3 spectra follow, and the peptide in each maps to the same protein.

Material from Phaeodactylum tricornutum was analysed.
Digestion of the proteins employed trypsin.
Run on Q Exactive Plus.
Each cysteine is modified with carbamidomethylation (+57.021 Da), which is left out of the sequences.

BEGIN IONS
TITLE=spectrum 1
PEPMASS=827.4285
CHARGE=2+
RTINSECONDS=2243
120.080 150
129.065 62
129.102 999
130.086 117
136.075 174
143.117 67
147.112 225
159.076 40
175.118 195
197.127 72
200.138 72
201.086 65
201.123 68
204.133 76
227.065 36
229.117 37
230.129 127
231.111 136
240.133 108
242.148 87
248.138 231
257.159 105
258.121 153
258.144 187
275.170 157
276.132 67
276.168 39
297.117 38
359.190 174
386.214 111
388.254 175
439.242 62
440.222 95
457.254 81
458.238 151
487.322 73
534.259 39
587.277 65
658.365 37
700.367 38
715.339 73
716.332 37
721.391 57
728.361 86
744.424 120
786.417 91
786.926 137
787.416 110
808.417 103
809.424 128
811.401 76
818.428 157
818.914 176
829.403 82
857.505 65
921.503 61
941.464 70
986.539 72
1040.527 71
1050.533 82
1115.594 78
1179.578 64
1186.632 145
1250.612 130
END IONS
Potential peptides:
  QFKAEEISSM(ox)VLQK, 99%
Peak annotations: {"120.080": "immonium F", "129.102": "y(1)-H2O", "130.086": "y(1)-NH3", "147.112": "y(1)", "200.138": "internal KA", "201.086": "internal AE", "201.123": "internal IS", "242.148": "internal LQ", "248.138": "a(2)", "257.159": "y(2)-H2O", "258.121": "b(2)-H2O", "258.144": "y(2)-NH3", "275.170": "y(2)", "276.132": "b(2)", "276.168": "internal FK", "386.214": "b(3)-H2O", "388.254": "y(3)", "457.254": "b(4)-H2O", "458.238": "b(4)-NH3", "487.322": "y(4)", "587.277": "b(5)-NH3", "715.339": "b(6)-H2O", "721.391": "y(6)", "744.424": "y(7)-CH4SO", "808.417": "y(7)", "818.428": "prec-H2O²⁺", "818.914": "prec-NH3²⁺", "829.403": "b(7)-NH3", "857.505": "y(8)-CH4SO", "921.503": "y(8)", "986.539": "y(9)-CH4SO", "1050.533": "y(9)", "1115.594": "y(10)-CH4SO", "1179.578": "y(10)", "1186.632": "y(11)-CH4SO", "1250.612": "y(11)"}

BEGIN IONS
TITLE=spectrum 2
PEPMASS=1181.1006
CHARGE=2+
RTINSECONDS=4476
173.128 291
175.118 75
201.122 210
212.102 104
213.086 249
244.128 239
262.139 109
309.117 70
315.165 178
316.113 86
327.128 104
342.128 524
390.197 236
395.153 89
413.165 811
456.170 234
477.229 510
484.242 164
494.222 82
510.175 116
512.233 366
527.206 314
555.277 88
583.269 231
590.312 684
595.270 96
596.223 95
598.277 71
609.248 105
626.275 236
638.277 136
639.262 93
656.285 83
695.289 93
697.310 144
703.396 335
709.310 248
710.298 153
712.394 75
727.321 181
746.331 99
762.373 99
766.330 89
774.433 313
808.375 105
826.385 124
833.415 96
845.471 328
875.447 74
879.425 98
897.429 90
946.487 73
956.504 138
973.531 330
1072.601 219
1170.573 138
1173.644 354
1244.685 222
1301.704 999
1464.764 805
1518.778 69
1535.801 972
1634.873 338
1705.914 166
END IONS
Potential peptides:
  SINPDEAVAYGATVQAAILSGADK, 99%
Peak annotations: {"173.128": "a(2)", "201.122": "b(2)", "212.102": "internal NP", "213.086": "internal PD", "244.128": "y(2)-H2O", "262.139": "y(2)", "315.165": "b(3)", "316.113": "internal DEA", "327.128": "internal NPD", "342.128": "internal PDE", "390.197": "y(4)", "413.165": "internal PDEA", "456.170": "internal NPDE", "477.229": "y(5)", "512.233": "internal PDEAV", "583.269": "internal PDEAVA", "590.312": "y(6)", "638.277": "b(6)-H2O", "639.262": "b(6)-NH3", "656.285": "b(6)", "703.396": "y(7)", "709.310": "b(7)-H2O", "710.298": "b(7)-NH3", "727.321": "b(7)", "774.433": "y(8)", "808.375": "b(8)-H2O", "826.385": "b(8)", "845.471": "y(9)", "879.425": "b(9)-H2O", "897.429": "b(9)", "956.504": "y(10)-NH3", "973.531": "y(10)", "1072.601": "y(11)", "1173.644": "y(12)", "1244.685": "y(13)", "1301.704": "y(14)", "1464.764": "y(15)", "1518.778": "y(16)-NH3", "1535.801": "y(16)", "1634.873": "y(17)", "1705.914": "y(18)"}

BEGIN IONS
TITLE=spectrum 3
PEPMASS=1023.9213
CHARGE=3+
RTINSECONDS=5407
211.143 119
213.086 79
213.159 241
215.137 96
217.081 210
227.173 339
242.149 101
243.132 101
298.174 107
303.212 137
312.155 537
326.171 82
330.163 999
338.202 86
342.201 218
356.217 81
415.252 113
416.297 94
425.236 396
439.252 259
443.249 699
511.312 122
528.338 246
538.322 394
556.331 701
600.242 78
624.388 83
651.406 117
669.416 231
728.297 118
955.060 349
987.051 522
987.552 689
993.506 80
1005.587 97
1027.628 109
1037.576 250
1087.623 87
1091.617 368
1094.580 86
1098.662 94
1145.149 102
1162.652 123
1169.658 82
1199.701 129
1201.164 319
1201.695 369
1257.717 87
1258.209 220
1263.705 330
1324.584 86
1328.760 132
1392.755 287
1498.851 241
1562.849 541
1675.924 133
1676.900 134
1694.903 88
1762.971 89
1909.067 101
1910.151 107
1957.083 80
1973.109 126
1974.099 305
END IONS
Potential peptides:
  LSELLLLDVTPLSLGLETAGGVM(ox)TTLIKR, 98%
Peak annotations: {"211.143": "internal PL", "215.137": "internal TL", "217.081": "internal SE", "227.173": "internal LL", "243.132": "internal EL", "298.174": "internal VTP", "303.212": "y(2)", "312.155": "b(3)-H2O", "330.163": "b(3)", "342.201": "internal LLD", "356.217": "internal ELL", "415.252": "a(4)", "416.297": "y(3)", "425.236": "b(4)-H2O", "443.249": "b(4)", "528.338": "a(5)", "538.322": "b(5)-H2O", "556.331": "b(5)", "651.406": "b(6)-H2O", "669.416": "b(6)", "955.060": "y(19)-CH4SO²⁺", "987.051": "y(19)²⁺", "987.552": "y(19)²⁺+i", "1037.576": "y(20)²⁺", "1091.617": "y(10)", "1098.662": "y(11)-CH4SO", "1162.652": "y(11)", "1199.701": "y(12)-CH4SO", "1201.164": "y(23)²⁺", "1257.717": "y(24)²⁺", "1258.209": "y(24)²⁺+i", "1263.705": "y(12)", "1392.755": "y(13)", "1498.851": "y(15)-CH4SO", "1562.849": "y(15)", "1675.924": "y(16)", "1762.971": "y(17)", "1973.109": "y(19)"}

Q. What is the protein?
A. Protein heat shock protein Hsp70 (HSP70A, B7FQ84).

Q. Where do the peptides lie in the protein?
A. QFKAEEISSMVLQK (115-128), SINPDEAVAYGATVQAAILSGADK (363-386), LSELLLLDVTPLSLGLETAGGVMTTLIKR (390-418).

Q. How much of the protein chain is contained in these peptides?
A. 10% of the protein: 67 of 653 residues.